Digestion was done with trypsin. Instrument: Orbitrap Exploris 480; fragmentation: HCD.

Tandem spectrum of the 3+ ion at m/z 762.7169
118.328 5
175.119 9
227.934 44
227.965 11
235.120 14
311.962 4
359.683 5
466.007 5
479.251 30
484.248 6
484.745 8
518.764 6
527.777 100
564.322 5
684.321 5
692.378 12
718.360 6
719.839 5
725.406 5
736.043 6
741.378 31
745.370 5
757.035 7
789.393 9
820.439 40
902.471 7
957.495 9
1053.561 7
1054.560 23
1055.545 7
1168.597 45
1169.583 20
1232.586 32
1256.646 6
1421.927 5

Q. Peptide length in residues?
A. 19 amino acid residues.

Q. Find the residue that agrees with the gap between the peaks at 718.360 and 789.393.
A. The residue matching the gap of 71.033 is alanine (A), residue mass 71.037.

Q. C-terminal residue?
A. Residue: arginine (R).

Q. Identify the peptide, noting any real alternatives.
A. IRETM(ox)AALQSDPHQQELFR (prob. 0.99)

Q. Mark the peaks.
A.
y8++ 527.777
b11-CH4SO+ 1168.597
y6+ 820.439
b11+ 1232.586
y7++ 479.251
y8+ 1054.560
y9+ 1169.583
internal PH 235.120
y5+ 692.378
y7+ 957.495
y1+ 175.119
b7+ 789.393
b8+ 902.471
p-NH3+++ 757.035
b6+ 718.360
y8-H2O++ 518.764
y4+ 564.322
y11-NH3++ 684.321
b6++ 359.683

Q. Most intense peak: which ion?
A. It is y8++ at m/z 527.777: the last 8 residues (PHQQELFR), charge 2+.

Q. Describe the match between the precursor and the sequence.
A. Expected m/z 762.7147; deviation +2.9 ppm.

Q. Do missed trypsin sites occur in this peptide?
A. 1 skipped, after R2.

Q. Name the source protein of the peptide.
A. Very long-chain specific acyl-CoA dehydrogenase, mitochondrial (GW7_13804, G5B5A2, Heterocephalus glaber), residues 624 to 642; number of other genes with the same peptide: 1.